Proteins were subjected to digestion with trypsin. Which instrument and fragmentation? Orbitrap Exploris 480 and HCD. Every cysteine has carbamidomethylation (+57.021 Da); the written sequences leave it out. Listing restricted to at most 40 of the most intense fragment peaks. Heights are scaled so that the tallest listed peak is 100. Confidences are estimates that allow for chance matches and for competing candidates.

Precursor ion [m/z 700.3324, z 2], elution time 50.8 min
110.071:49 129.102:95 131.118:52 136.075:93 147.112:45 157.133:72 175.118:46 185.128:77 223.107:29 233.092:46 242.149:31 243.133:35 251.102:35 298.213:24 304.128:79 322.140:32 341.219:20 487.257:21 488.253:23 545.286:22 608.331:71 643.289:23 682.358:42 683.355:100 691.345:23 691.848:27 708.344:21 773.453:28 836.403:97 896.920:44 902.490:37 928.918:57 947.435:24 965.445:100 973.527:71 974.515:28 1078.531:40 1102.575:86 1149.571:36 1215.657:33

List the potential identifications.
{"YSAIEGAYHFNK": 0.99}

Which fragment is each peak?
110.071 -> imm(H); 129.102 -> y1-H2O; 136.075 -> imm(Y); 147.112 -> y1; 223.107 -> a2; 233.092 -> b2-H2O; 251.102 -> b2; 304.128 -> b3-H2O; 322.140 -> b3; 545.286 -> y4; 708.344 -> y5; 836.403 -> y7; 947.435 -> y8-H2O; 965.445 -> y8; 1078.531 -> y9; 1149.571 -> y10
Probable co-eluting peptide: ALIEAELEQQKK [z=2] - 185.128 -> b2; 298.213 -> b3; 773.453 -> y6; 902.490 -> y7; 973.527 -> y8; 1102.575 -> y9; 1215.657 -> y10